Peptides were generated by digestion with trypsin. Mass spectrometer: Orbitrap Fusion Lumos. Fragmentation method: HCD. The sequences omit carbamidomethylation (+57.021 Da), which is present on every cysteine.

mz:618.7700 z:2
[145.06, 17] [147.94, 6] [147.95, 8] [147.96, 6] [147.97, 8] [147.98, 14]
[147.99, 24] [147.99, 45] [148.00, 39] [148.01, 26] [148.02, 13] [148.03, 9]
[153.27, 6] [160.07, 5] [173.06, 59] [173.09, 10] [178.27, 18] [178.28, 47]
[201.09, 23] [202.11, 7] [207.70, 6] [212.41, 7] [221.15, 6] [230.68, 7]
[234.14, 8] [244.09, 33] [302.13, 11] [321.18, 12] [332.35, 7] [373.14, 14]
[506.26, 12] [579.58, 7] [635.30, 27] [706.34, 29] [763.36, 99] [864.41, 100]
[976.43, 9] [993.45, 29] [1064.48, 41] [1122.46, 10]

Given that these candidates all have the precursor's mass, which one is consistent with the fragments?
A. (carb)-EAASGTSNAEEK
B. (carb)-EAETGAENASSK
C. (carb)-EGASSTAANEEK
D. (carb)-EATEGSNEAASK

The answer is B. Matched b and y ions stand at 4 for A, 12 for B, 2 for C and 7 for D.

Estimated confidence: high
Matched peaks: 145.06: a1, 173.06: b1, 173.09: AE-CO internal, 201.09: AE internal, 234.14: y2, 244.09: b2, 302.13: AET internal, 321.18: y3, 373.14: b3, 506.26: y5, 635.30: y6, 706.34: y7, 763.36: y8, 864.41: y9, 976.43: y10-NH3, 993.45: y10, 1064.48: y11